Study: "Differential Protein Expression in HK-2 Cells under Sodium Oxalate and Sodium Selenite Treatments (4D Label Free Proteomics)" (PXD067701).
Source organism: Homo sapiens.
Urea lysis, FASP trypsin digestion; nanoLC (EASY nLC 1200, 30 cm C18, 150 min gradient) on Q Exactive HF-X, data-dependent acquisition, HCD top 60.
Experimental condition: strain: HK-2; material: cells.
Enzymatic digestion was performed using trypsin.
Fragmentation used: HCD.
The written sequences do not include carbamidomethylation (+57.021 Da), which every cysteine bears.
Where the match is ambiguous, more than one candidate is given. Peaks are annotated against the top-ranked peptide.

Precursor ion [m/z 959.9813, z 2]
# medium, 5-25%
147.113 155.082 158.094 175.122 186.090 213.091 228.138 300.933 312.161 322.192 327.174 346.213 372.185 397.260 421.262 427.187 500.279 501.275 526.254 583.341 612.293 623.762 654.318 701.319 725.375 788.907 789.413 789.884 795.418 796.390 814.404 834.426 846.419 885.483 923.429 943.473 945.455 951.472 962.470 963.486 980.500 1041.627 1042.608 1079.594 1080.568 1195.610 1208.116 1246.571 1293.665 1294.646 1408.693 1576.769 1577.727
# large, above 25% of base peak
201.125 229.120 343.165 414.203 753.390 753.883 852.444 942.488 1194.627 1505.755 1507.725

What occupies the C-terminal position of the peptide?
K (lysine).

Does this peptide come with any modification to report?
None to report.

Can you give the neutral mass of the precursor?
1917.948 Da, calculated as (m/z − 1.00728) × 2.

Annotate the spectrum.
y13	1505.755
b3	343.165
y7	852.444
a2	201.125
y13²⁺	753.390
b4	414.203
b2	229.120
y8-NH3	963.486
int(PDVD)	427.187
y9	1079.594
int(NA)	186.090
y4	583.341
y11	1293.665
y6	795.418
y12	1408.693
int(PD)	213.091
y3	397.260
y8	980.500
int(NA-CO)	158.094
y14²⁺ isotope	789.413
y1	147.113
int(PDVDVQ)	654.318
int(PDVDV)	526.254
y14²⁺	788.907
y14	1576.769
y7-H2O	834.426
int(PDV)	312.161
int(IN)	228.138
p-NH3²⁺	951.472
int(GP)	155.082

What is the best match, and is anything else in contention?
DINAPDVDVQGPDWHLK
Conf.: 99%

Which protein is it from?
Neuroblast differentiation-associated protein AHNAK (AHNAK, Q09666), residues 3133 to 3149.

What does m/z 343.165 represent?
What appears at m/z 343.165 is b3, namely the first 3 residues (DIN), charge 1+.

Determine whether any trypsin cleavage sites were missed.
Zero missed sites.

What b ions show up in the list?
b2, b3 and b4.